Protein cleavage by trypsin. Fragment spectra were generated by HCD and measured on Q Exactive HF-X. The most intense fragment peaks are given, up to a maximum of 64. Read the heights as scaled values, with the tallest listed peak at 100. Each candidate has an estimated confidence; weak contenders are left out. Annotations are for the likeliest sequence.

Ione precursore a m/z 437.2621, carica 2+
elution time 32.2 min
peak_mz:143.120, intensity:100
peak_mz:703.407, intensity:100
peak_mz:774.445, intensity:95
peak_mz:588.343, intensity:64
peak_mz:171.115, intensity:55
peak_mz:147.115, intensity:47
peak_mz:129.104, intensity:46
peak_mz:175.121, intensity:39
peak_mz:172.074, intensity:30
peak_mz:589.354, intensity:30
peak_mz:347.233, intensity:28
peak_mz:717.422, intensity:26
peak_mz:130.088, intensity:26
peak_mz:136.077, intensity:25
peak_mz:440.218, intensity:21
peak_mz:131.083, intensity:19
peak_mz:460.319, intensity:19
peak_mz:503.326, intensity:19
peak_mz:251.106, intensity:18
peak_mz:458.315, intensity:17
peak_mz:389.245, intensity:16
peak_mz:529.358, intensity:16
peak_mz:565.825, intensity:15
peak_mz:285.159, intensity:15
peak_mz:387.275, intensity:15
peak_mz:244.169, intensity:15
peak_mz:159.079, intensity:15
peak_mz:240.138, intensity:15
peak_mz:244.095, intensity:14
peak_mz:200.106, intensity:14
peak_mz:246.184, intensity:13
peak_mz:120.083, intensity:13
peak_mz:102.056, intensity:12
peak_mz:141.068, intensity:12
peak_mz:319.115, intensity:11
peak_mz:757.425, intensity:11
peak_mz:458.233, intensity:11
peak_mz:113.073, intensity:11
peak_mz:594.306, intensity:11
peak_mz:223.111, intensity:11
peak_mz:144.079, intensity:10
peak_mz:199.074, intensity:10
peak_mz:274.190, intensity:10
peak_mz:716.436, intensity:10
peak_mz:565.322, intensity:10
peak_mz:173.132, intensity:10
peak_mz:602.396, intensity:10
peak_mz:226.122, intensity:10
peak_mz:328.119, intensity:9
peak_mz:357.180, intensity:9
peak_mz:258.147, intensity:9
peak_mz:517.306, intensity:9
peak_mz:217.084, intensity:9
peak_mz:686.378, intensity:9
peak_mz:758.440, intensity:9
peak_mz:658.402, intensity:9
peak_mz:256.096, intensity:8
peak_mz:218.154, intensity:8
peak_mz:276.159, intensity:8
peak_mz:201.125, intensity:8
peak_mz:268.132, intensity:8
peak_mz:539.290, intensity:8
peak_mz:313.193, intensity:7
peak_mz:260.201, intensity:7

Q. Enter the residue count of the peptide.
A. 8 residues.

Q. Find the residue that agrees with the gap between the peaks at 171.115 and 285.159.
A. The distance between the peaks is 114.044, which fits the residue mass of asparagine (N), 114.043.

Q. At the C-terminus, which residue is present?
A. Lysine, symbol K.

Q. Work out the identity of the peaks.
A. 147.115 y1; 246.184 y2; 347.233 y3; 460.319 y4; 703.407 y6; 774.445 y7; 171.115 b2; 285.159 b3; 129.104 y1-H2O; 130.088 y1-NH3; 686.378 y6-NH3; 757.425 y7-NH3; 268.132 b3-NH3; 143.120 a2; 173.132 int TV-CO; 201.125 int TV; 244.095 int NE; 357.180 int NEL; 458.233 int NELT; 102.056 imm(E)

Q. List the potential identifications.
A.
1. VANELTVK (almost certain, 99%)

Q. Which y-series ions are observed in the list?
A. y1, y2, y3, y4, y6 and y7.

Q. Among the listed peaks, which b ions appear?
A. b2 and b3.

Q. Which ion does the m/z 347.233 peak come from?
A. m/z 347.233 is assigned as y3, that is, the last 3 residues (TVK), charge 1+.